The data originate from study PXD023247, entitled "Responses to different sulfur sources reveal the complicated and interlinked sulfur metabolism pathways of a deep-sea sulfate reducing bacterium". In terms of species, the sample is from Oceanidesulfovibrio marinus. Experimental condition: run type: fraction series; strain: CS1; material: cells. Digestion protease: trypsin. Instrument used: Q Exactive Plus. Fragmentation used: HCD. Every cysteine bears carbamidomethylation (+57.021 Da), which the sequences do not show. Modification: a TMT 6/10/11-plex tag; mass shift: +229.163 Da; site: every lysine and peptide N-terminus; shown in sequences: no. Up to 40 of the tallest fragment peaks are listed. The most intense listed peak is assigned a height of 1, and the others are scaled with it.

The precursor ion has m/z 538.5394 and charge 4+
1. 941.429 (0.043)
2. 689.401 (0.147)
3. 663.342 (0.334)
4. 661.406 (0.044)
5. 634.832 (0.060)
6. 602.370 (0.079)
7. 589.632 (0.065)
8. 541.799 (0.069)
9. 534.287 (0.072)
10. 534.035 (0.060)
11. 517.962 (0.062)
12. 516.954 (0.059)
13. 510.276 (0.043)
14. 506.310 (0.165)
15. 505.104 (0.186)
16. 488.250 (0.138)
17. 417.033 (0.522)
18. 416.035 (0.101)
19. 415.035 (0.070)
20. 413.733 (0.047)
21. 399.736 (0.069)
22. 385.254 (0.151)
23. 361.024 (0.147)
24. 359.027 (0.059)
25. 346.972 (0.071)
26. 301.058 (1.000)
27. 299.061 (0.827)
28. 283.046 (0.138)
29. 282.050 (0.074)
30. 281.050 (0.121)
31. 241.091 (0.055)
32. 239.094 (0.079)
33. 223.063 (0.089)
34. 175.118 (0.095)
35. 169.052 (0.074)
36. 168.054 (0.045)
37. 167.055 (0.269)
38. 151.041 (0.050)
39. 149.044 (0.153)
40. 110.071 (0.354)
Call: TLTGSHGGESRPELDIPR
Reliability: highly likely, 90%
Modifications: only the fixed ones
Molecular formula: C88[13C]4H152N27[15N]O31
Error: +0.1 ppm
Bond coverage: 7 of 17
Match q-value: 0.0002
Order not shown by the fragments: T1-G4, G8-E9, S10-D15, I16-P17
Assignments:
| m/z | ion |
|---|---|
| 175.118 | y1+ |
| 385.254 | y3+ |
| 541.799 | y9++ |
| 634.832 | y11++ |
| 663.342 | y12++ |
| 488.250 | y13+++ |
| 602.370 | b4+ |
| 689.401 | b5+ |
| 413.733 | b6++ |
| 589.632 | b15+++ |
| 661.406 | a5+ |
| 534.035 | precursor-H2O++++ |
| 534.287 | precursor-NH3++++ |
| 110.071 | imm(H) |